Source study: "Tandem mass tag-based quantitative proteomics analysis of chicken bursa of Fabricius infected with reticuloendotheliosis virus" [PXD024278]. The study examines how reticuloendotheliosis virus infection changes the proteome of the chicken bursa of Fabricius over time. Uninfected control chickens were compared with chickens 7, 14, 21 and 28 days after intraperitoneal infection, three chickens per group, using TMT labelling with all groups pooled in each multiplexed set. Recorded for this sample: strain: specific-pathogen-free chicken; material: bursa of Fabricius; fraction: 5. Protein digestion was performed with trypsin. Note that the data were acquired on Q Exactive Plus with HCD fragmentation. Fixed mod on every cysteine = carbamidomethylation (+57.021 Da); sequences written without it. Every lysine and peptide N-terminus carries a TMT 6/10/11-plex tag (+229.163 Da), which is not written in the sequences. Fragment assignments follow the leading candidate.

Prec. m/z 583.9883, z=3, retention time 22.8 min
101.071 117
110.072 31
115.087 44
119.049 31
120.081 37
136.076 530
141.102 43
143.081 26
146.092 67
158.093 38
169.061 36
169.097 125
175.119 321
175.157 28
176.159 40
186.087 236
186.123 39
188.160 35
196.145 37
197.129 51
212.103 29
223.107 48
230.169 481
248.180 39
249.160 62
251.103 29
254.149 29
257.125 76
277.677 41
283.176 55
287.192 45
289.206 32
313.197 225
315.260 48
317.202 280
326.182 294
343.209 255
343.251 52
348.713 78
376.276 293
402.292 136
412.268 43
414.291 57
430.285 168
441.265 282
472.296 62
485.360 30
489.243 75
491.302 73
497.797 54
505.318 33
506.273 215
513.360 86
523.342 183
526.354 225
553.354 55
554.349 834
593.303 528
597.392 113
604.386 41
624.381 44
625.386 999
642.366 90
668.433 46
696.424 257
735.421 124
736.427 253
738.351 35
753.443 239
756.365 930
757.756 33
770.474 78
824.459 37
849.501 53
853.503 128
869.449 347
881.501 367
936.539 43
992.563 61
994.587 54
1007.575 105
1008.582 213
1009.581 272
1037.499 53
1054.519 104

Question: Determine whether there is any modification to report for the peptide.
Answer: Modifications to report: none.

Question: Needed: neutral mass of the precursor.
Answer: The m/z less the proton mass (1.00728), all multiplied by 3, is 1748.943 Da.

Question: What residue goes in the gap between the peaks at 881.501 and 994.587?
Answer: The peaks are 113.086 apart, matching leucine or isoleucine (L/I) with residue mass 113.084.

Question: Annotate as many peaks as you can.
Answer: y1 = 175.119; y3 = 343.209; y4 = 506.273; y5 = 593.303; y6 = 756.365; y7 = 869.449; b1 = 287.192; b3 = 441.265; b4 = 554.349; b5 = 625.386; b6 = 696.424; b7 = 753.443; b8 = 881.501; b9 = 994.587; y1-NH3 = 158.093; y3-NH3 = 326.182; y4-NH3 = 489.243; y6-H2O = 738.351; y9-NH3 = 1037.499; a4 = 526.354; a5 = 597.392; a6 = 668.433; a8 = 853.503; int(AA-CO) = 115.087; int(PA-CO) = 141.102; int(AA) = 143.081; int(PA) = 169.097; int(GQ) = 186.087; int(YS-CO) = 223.107; int(YS) = 251.103; int(AGQ) = 257.125; immonium Q = 101.071; immonium Y = 136.076; intact tag = 230.169

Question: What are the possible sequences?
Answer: GPGLAAGQLYSYPAR
ID confidence: very high, 99%

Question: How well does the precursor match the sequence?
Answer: Error +1.0 ppm vs. calculated m/z 583.9877.

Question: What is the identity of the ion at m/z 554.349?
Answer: m/z 554.349: b4, the first 4 residues (GPGL), charge 1+.